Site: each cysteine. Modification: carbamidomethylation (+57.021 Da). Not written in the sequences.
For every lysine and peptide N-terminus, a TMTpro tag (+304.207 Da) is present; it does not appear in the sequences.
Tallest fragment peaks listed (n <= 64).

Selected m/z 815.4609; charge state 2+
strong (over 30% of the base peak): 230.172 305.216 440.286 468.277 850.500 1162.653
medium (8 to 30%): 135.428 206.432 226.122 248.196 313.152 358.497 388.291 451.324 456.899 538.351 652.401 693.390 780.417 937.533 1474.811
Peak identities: 451.32: y(1); 538.35: y(2); 652.40: y(3); 850.50: y(5); 937.53: y(6); 1162.65: y(8); 468.28: b(1); 693.39: b(3); 780.42: b(4); 440.29: a(1); 226.12: internal PQ; 313.15: internal PQS; 305.22: whole tag
Peptide: YPQSPTNSK
Assignment confidence: firm
Modified residues: only the fixed ones
Calculated mass: 1628.9019 Da
Error: +3.3 ppm
Share of listed intensity explained: 81%
Protein's organism: Mus musculus
Neutral mass: 1628.907 Da
Residues the ladder does not order: P2-Q3, P5-T6

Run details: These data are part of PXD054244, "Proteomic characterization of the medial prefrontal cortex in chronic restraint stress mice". The sample analysed here came from Mus musculus. Experimental condition: material: medial prefrontal cortex. The digestion used trypsin. Mass spectrometer: Orbitrap Fusion Lumos.